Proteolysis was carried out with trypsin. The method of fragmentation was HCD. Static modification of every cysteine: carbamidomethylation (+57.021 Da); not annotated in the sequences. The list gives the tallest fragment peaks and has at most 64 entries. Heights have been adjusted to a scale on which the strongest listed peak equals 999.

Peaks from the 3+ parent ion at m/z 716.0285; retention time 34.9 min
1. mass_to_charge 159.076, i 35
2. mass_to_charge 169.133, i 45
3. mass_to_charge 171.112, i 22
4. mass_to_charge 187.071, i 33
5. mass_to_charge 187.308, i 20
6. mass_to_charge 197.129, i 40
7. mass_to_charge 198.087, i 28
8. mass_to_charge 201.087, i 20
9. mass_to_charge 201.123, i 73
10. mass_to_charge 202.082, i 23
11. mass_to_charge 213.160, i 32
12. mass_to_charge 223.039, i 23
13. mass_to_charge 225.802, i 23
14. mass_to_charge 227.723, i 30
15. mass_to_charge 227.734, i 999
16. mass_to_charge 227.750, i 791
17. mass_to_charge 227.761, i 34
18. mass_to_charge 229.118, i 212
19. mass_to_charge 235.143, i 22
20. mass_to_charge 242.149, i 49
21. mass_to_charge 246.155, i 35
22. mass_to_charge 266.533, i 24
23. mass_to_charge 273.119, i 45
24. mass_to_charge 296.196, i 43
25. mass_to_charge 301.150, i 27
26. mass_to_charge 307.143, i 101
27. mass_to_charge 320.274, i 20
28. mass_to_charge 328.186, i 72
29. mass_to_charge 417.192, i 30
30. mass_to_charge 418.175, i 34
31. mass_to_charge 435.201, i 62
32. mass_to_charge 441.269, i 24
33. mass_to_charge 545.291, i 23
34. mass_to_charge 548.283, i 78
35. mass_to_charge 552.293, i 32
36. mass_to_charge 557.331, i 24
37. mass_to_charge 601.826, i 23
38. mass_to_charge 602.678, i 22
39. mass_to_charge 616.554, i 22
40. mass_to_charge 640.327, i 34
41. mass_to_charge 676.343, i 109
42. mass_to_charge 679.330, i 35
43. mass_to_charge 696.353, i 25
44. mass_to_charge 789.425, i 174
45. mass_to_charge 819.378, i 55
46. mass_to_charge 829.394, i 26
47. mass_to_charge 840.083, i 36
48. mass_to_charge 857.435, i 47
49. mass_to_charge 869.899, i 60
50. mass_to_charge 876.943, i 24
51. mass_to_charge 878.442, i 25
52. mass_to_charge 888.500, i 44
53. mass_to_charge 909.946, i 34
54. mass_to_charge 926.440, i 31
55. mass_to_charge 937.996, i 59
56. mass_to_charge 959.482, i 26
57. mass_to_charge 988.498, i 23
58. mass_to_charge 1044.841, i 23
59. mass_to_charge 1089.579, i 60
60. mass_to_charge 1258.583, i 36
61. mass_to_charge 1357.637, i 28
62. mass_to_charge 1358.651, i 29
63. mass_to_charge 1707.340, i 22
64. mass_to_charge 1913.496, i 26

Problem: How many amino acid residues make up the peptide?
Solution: Number of residues: 19.

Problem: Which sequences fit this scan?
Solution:
* VEVITGEEAESNVLQIQCK	99%

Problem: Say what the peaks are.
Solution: 201.123 = a2 | 229.118 = b2 | 301.150 = int SNV | 307.143 = y2 | 328.186 = b3 | 417.192 = y3-H2O | 418.175 = y3-NH3 | 435.201 = y3 | 441.269 = b4 | 545.291 = y9 2+ | 548.283 = y4 | 676.343 = y5 | 789.425 = y6 | 857.435 = b8 | 888.500 = y7 | 909.946 = y16 2+ | 959.482 = y17 2+ | 1089.579 = y9 | 1258.583 = b12 | 1357.637 = b13 | 1358.651 = b13 iso1

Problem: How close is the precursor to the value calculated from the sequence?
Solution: By calculation the m/z is 716.0281, which means an error of +0.6 ppm.

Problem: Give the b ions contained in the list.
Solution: b2, b3, b4, b8, b12 and b13.

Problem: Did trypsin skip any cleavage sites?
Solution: There are none.

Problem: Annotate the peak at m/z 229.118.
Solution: The ion at m/z 229.118 is b2, corresponding to the first 2 residues (VE), charge 1+.